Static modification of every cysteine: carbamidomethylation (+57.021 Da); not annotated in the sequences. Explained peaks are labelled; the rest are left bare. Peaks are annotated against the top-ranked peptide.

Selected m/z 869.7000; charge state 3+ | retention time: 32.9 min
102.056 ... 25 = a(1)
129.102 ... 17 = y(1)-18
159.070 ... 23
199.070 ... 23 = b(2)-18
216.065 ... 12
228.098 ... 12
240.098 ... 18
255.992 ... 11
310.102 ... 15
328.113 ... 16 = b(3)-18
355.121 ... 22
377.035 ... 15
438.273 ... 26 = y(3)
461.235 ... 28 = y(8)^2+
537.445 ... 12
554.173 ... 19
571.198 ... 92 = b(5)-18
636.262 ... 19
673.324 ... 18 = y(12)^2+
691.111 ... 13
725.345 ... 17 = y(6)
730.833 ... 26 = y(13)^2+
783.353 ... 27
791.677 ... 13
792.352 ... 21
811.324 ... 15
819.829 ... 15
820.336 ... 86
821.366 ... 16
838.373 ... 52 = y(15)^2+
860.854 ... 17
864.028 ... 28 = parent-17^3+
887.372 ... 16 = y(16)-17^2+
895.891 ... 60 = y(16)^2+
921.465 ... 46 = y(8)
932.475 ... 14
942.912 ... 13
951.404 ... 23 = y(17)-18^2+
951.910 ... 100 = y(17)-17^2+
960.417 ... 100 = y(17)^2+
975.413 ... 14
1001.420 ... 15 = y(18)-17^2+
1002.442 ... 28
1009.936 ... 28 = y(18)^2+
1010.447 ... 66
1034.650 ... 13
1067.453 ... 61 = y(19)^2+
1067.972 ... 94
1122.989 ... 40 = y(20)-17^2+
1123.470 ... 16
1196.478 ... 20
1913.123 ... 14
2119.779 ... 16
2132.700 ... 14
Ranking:
  ESEQDVEDSQN[Deamidated]HTGEPVGDDYKK	85%
Modified residues: deamidation on N11 | Molecular formula: C106H159N29O48 | Calculated mass: 2606.0892 Da | Error: -4.2 ppm | Cleavages seen: 10 of 22 | Organism: Homo sapiens | Precursor neutral mass: 2606.078 Da

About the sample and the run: The analysed material came from Homo sapiens. enzyme=trypsin. MS2 fragmentation method: HCD.